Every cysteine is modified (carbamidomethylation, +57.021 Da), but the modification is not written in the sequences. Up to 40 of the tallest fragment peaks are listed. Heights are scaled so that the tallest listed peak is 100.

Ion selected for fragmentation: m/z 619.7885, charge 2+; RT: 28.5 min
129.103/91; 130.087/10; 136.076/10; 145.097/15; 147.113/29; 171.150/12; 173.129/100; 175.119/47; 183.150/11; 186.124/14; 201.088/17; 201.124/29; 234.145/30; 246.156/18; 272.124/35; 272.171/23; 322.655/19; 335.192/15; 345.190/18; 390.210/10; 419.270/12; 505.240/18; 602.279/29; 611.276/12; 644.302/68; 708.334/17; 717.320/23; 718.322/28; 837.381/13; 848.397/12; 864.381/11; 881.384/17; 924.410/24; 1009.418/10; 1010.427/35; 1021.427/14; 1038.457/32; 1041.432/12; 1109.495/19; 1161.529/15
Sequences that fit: {"SLNSENQMSTK": "very strong"}
PTMs: none | Monoisotopic mass: 1237.5609 Da | Mass error: +1.3 ppm | Share of listed intensity explained: 40% | Bonds covered: 6 of 10 | Source protein: Uncharacterized protein (A0A8R2R8H9) | Position in protein: 171-181 | Measured neutral mass: 1237.562 Da | Residues whose order the peaks leave open: S1-L2, N6-M8, S9-T10
What each peak is: 129.10 = y1-H2O | 130.09 = y1-NH3 | 147.11 = y1 | 173.13 = a2 | 201.12 = b2 | 335.19 = y3 | 611.28 = p-NH3 2+ | 708.33 = y6 | 837.38 = y7 | 924.41 = y8 | 1021.43 = y9-NH3 | 1038.46 = y9

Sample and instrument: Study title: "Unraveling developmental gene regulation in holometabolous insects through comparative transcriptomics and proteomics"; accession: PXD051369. Species of origin: Bombyx mori. Conditions of this sample: material: whole animal; time: pupa, day 3 post-pupation; stage: pupa. Enzymatic digestion was performed using trypsin. Precursors were fragmented using HCD; instrument: Orbitrap Exploris 480.